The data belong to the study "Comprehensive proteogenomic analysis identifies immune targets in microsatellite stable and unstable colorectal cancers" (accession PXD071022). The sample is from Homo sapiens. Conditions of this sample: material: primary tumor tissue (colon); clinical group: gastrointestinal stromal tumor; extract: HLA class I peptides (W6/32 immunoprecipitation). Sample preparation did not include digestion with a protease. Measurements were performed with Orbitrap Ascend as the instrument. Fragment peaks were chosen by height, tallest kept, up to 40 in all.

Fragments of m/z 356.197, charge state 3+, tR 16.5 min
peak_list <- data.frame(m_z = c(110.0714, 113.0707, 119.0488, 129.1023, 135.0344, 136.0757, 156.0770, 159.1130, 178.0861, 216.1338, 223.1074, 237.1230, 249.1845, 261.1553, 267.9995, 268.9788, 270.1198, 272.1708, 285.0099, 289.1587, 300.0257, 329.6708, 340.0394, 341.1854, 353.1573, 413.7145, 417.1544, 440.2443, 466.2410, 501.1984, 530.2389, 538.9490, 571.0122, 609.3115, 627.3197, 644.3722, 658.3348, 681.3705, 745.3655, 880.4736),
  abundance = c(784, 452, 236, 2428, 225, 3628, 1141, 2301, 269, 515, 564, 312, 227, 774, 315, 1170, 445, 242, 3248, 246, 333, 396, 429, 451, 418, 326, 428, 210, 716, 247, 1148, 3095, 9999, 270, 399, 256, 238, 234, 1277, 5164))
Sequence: SVPRGPSNPR
Est. probability: 0.95
Elemental formula: C44H75N17O14
Calculated mass: 1065.5679 Da
Protein: Cytospin-B (SPECC1, Q5M775)
Location: 120-129
Peak identities: y8 = 880.4736; a2 = 159.1130; b7^2+ = 341.1854; y6 = 627.3197; y4^2+ = 237.1230; y6-H2O = 609.3115; b6-NH3^2+ = 289.1587; y2 = 272.1708; b7 = 681.3705
Probably co-isolated: GTYSKIM[Oxidation]NH [z=3] - y1 = 156.0770; y2 = 270.1198; y3 = 417.1544; y4 = 530.2389; y5 = 658.3348; y6 = 745.3655